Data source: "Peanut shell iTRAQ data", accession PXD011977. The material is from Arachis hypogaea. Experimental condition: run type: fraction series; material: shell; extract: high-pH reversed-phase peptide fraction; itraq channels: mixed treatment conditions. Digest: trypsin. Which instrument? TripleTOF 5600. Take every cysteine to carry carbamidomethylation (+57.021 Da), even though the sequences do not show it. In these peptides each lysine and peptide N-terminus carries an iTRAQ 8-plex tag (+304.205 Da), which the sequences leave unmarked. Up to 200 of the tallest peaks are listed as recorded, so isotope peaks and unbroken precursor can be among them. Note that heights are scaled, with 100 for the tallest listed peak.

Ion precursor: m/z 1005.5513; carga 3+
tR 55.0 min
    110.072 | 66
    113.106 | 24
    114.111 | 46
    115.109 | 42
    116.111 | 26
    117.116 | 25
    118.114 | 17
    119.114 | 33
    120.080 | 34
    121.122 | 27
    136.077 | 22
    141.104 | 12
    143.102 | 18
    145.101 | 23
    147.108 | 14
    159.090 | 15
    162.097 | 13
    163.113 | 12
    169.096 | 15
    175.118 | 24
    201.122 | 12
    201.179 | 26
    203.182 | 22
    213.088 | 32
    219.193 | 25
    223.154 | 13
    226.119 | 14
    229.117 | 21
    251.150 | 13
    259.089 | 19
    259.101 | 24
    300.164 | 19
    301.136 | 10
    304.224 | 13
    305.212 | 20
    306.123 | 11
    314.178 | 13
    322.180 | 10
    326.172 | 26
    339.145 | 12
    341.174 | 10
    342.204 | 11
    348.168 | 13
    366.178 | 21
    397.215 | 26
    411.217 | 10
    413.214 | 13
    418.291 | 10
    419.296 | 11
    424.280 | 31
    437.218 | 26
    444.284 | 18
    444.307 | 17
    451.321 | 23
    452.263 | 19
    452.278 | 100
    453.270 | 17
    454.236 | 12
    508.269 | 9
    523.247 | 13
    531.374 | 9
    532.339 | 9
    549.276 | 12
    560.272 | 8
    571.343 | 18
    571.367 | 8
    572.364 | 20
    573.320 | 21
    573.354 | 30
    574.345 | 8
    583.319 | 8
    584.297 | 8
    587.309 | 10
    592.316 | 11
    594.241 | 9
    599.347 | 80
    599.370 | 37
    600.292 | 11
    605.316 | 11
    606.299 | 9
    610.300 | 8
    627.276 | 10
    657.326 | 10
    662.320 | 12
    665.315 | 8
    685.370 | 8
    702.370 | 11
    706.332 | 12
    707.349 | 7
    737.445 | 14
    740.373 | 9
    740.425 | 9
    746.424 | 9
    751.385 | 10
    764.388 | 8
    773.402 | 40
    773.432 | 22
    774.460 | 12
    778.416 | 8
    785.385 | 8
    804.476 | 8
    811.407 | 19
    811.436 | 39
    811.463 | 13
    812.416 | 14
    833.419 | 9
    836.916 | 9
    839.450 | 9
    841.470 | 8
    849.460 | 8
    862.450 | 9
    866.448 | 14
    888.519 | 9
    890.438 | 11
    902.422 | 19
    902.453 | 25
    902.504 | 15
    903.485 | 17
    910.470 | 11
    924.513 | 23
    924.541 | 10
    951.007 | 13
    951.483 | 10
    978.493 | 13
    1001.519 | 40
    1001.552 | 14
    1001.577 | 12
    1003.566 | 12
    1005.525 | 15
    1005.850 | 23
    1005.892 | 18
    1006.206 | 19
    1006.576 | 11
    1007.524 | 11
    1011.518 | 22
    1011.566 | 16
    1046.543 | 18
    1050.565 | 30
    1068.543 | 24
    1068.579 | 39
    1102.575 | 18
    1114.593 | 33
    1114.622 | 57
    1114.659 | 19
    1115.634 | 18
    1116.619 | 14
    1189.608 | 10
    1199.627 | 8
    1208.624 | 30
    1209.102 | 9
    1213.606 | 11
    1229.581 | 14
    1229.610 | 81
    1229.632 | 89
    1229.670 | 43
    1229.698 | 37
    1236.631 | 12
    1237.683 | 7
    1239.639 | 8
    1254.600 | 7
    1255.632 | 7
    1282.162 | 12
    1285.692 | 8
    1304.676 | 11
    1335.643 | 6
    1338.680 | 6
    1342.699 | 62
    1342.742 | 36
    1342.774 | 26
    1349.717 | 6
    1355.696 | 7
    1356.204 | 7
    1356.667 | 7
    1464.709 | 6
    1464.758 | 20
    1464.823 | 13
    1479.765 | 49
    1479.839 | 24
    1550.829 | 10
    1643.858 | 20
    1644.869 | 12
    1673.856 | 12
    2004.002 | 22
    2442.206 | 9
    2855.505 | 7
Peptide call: FFPDLSGPALDAHLDLVEAEELGVR
ID confidence: 99%
Other candidates: none in contention
Molecular formula: C130[13C]7H212N33[15N]O42
Calculated mass: 3013.5704 Da
Explained intensity: 42%
Backbone bonds with an ion: 21 of 24
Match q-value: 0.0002
Protein: Apoptosis inhibitor 5 (Ahy_A03g011478, A0A445DQT5)
Precursor neutral mass: 3013.632 Da
Stretches of unproven order: P3-D4, P8-A9, G23-V24
Identified fragments:
- immonium H, 110.072
- tag reporter, 113.106
- tag reporter, 114.111
- tag reporter, 115.109
- tag reporter, 116.111
- tag reporter, 117.116
- tag reporter, 118.114
- tag reporter, 119.114
- tag reporter, 121.122
- y1, 175.118
- internal GPA, 226.119
- tag ion, 305.212
- y3-NH3, 314.178
- internal PDL, 326.172
- internal HLD, 366.178
- a1, 424.280
- y4, 444.284
- b1, 452.278
- a2, 571.343
- b2, 599.347
- y6, 702.370
- y7, 773.402
- b4, 811.436
- y15++, 833.419
- b13++, 836.916
- y8, 902.453
- b5, 924.513
- b15++, 951.007
- y9, 1001.519
- parent+++, 1005.525
- b16++, 1007.524
- b7-H2O, 1050.565
- b7, 1068.579
- y21++, 1102.575
- y10, 1114.622
- y10 13C, 1115.634
- y23-H2O++, 1199.627
- y23++, 1208.624
- y11, 1229.632
- b9, 1236.631
- y24++, 1282.162
- b22++, 1342.699
- y12, 1342.742
- b10, 1349.717
- b11, 1464.758
- y13, 1479.765
- y14, 1550.829
- y19, 2004.002
- b20, 2442.206